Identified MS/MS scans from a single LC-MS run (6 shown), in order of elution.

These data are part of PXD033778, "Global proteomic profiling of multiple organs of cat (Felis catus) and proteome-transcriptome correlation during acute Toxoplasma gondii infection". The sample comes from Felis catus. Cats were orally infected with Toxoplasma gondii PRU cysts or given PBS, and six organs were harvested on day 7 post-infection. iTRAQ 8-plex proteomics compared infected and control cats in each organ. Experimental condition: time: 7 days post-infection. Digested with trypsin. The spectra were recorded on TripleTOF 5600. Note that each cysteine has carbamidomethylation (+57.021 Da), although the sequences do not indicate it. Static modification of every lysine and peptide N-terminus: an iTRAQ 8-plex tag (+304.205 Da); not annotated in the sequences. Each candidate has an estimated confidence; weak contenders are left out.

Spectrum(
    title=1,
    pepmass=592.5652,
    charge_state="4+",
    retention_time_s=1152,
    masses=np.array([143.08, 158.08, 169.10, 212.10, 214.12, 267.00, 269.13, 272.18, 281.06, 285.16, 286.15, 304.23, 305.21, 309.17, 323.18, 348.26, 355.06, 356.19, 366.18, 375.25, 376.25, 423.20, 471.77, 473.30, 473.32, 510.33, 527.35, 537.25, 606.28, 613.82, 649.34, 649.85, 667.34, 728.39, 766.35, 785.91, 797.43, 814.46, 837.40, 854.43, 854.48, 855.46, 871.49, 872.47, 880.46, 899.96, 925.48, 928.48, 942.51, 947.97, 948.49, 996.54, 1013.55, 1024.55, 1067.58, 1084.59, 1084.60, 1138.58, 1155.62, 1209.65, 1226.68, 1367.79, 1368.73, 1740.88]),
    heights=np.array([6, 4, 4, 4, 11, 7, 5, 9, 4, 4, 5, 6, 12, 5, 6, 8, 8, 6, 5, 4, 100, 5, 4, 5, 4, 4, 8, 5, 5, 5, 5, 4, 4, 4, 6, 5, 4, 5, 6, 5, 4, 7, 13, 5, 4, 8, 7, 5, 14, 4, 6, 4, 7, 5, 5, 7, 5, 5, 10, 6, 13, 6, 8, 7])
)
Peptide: APPGGGGGGSAAAAAAAGGTEVRPR (99%)
Modifications: only the fixed ones; Mass error: -1.7 ppm; Intensity explained: 63%; Cleavages seen: 15 of 24; Neutral mass: 2366.232 Da
Ion assignments:
212.10,int(PGG)
214.12,int(AAA)
272.18,y2
305.21,cleaved tag
348.26,a1
366.18,int(PPGGG)
376.25,b1
473.30,b2
527.35,y4
613.82,y13^2
728.39,y16^2
797.43,y7-NH3
814.46,y7
854.43,y8-NH3
855.46,b8
871.49,y8
925.48,y9-NH3
942.51,y9
947.97,y23^2
996.54,y10-NH3
1013.55,y10
1067.58,y11-NH3
1084.59,y11
1138.58,y12-NH3
1155.62,y12
1209.65,y13-NH3
1226.68,y13
1368.73,y15
1740.88,y21

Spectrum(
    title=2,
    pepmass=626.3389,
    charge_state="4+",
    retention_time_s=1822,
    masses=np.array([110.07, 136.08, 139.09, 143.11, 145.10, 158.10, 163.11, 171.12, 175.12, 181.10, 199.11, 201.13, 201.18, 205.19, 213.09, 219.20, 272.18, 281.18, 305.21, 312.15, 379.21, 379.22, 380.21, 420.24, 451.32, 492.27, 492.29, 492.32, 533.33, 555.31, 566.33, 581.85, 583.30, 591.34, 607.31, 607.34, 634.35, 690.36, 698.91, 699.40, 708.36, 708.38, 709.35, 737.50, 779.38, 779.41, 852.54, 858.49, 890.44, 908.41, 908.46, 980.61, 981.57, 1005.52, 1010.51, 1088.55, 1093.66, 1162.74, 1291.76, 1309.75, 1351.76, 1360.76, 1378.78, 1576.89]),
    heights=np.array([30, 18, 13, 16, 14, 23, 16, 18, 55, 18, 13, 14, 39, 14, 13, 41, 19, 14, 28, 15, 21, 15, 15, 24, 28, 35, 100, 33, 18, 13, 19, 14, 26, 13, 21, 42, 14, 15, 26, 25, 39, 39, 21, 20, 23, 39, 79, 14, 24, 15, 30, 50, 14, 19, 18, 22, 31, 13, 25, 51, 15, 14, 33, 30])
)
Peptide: KDQLSESPTEATDIGFR (99%)
Modifications: only the fixed ones; Mass error: +1.7 ppm; Intensity explained: 44%; Cleavages seen: 12 of 16; Neutral mass: 2501.326 Da
Ion assignments:
199.11,int(PT)
305.21,cleaved tag
379.21,y3
492.29,y4
581.85,b5-H2O^2
607.31,y5
690.36,y6-H2O
698.91,b7^2
708.36,y6
737.50,b1
779.41,y7
852.54,b2
890.44,y8-H2O
908.46,y8
980.61,b3
1088.55,y10-H2O
1093.66,b4
1291.76,b6-H2O
1309.75,b6
1378.78,b7-H2O
1576.89,b9-H2O

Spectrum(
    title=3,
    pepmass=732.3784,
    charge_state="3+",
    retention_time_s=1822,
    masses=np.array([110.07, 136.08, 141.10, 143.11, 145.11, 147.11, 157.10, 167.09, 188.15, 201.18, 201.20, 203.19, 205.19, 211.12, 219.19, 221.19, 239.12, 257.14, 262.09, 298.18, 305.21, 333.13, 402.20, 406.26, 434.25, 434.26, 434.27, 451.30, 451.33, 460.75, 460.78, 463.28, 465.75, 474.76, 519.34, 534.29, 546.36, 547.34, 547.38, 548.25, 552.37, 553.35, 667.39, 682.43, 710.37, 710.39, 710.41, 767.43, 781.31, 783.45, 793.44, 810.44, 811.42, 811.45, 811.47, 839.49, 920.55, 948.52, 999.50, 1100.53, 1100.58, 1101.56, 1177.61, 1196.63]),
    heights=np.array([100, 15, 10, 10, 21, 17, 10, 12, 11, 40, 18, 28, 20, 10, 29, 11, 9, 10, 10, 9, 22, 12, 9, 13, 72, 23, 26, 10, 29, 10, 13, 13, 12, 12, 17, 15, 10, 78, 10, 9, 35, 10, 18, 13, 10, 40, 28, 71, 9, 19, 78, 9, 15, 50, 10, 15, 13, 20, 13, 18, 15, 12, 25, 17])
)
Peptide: EIYTHFTCATDTK (99%)
Modifications: only the fixed ones; Mass error: -2.6 ppm; Intensity explained: 45%; Cleavages seen: 11 of 12; Neutral mass: 2194.113 Da
Ion assignments:
110.07,H immonium
136.08,Y immonium
305.21,cleaved tag
333.13,int(TCA)
406.26,a1
434.26,b1
451.33,y1
465.75,b5-H2O^2
474.76,b5^2
519.34,a2
547.34,b2
552.37,y2
667.39,y3
710.41,b3
793.44,b4-H2O
811.45,b4
839.49,y5
948.52,b5
999.50,y6
1100.58,y7
1196.63,b7

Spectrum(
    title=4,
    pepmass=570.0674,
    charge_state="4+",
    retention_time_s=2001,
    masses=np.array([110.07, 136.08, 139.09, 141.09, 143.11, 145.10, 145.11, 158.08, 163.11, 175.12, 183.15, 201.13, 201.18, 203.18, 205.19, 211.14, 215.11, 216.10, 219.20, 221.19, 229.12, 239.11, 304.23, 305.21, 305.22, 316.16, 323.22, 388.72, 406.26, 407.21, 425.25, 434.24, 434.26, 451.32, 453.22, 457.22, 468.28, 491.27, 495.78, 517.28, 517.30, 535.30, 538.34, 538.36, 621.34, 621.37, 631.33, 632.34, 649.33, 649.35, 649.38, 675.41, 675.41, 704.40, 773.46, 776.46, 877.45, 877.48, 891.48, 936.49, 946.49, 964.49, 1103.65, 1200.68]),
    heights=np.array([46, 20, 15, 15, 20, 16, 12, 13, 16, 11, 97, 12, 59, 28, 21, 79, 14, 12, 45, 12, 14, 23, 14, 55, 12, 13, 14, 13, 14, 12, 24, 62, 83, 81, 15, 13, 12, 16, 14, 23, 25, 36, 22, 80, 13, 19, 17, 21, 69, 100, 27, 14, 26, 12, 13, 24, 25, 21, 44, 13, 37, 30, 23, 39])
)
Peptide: ETNLDSLPLVDTHSK (99%)
Modifications: only the fixed ones; Mass error: -3.0 ppm; Intensity explained: 40%; Cleavages seen: 13 of 14; Neutral mass: 2276.240 Da
Ion assignments:
110.07,H immonium
406.26,a1
434.26,b1
451.32,y1
495.78,y6^2
517.28,b2-H2O
535.30,b2
538.36,y2
631.33,b3-H2O
649.35,b3
675.41,y3
776.46,y4
877.45,b5
891.48,y5
936.49,a6
946.49,b6-H2O
964.49,b6
1103.65,y7
1200.68,y8

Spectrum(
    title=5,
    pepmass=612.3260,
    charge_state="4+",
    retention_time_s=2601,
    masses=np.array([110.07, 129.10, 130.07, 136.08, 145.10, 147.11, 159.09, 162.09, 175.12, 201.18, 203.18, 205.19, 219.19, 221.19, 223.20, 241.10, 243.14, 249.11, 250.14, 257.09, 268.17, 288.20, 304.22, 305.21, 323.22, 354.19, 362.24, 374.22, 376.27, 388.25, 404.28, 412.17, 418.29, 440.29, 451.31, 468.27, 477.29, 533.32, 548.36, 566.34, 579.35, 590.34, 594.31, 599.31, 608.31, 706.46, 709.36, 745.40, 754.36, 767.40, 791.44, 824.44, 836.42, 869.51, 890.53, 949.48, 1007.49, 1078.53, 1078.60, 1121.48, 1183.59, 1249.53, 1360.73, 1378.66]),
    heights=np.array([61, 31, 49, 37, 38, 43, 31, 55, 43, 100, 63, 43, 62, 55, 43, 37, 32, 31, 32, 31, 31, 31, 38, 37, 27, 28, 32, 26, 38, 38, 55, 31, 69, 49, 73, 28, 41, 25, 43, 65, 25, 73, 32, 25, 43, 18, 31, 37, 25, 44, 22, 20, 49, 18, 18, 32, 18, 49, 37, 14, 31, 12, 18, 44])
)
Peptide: TAAQCLEHYEFLLDK (99%)
Modifications: only the fixed ones; Mass error: -3.0 ppm; Intensity explained: 24%; Cleavages seen: 8 of 14; Neutral mass: 2445.275 Da
Ion assignments:
110.07,H immonium
136.08,Y immonium
305.21,cleaved tag
388.25,y4-NH3^2
451.31,y1
477.29,b2
566.34,y2
599.31,b8-H2O^2
608.31,b8^2
754.36,b10^2
836.42,b5
1078.53,b7
1378.66,b9

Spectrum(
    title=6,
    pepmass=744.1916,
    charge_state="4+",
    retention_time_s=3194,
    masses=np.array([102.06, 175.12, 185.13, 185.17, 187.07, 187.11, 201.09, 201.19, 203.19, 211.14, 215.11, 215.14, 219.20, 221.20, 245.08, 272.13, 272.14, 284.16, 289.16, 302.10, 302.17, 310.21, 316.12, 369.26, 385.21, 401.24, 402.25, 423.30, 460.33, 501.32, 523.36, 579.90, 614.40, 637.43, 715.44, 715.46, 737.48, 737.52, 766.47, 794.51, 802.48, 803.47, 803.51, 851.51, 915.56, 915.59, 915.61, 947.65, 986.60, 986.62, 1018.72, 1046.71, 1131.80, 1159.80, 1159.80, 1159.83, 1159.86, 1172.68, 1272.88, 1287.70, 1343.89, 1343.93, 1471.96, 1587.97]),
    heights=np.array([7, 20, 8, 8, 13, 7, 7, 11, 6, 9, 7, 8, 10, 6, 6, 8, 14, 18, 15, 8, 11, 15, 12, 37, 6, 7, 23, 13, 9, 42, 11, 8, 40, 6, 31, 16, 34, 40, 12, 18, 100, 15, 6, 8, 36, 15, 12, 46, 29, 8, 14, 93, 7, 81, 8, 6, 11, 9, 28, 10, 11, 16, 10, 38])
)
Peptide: KPLVIIAEDVDGEALSTLVLNR (99%)
Modifications: only the fixed ones; Mass error: +0.0 ppm; Intensity explained: 68%; Cleavages seen: 18 of 21; Neutral mass: 2972.737 Da
Ion assignments:
175.12,y1
185.13,int(IA)
187.07,int(GE)
201.09,int(AE)
211.14,int(PL)
245.08,int(ED)
272.13,int(VDG)
272.14,y2-NH3
289.16,y2
302.10,int(DGE)
310.21,int(PLV)
316.12,int(AED)
369.26,b1^2
385.21,y3-NH3
402.25,y3
423.30,int(PLVI)
501.32,y4
614.40,y5
715.44,y6
737.52,b1
794.51,b9^2
802.48,y7
915.56,y8
947.65,b3
986.60,y9
1018.72,a4
1046.71,b4
1131.80,a5
1159.80,b5
1172.68,y11
1272.88,b6
1287.70,y12
1343.93,b7
1587.97,b9